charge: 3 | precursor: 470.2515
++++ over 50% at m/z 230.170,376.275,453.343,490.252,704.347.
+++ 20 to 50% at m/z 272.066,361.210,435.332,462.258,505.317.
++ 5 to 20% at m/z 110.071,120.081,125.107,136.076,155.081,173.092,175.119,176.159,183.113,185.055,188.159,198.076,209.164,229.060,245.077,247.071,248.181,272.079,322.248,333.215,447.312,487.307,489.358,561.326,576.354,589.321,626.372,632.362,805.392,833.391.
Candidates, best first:
- [TMT6plex]-MEVDEAEK[TMT6plex] (prob. 0.99)
Formula: C54[13C]8H103N11[15N]2O21S | Monoisotopic mass: 1407.7321 Da | Mass error: +0.4 ppm | Share of listed intensity explained: 64% | Backbone bonds with an ion: 7 of 7 | Organism: Homo sapiens | Measured neutral mass: 1407.733 Da | Residues the ladder does not order: none
Assigned peaks:
376.275: y1
230.170: intact tag
490.252: b2
704.347: b4
505.317: y2
361.210: b1
462.258: a2
576.354: y3
589.321: b3
487.307: y2-H2O
333.215: a1
833.391: b5
561.326: a3
245.077: int(DE)
805.392: a5

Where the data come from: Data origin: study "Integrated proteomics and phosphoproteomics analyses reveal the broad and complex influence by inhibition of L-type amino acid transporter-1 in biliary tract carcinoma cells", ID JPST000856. Sample from Homo sapiens. Recorded for this sample: strain: KKU-100; material: biliary tract cancer cells; extract: whole proteome. The proteins had been digested by trypsin. These spectra were measured on Q Exactive.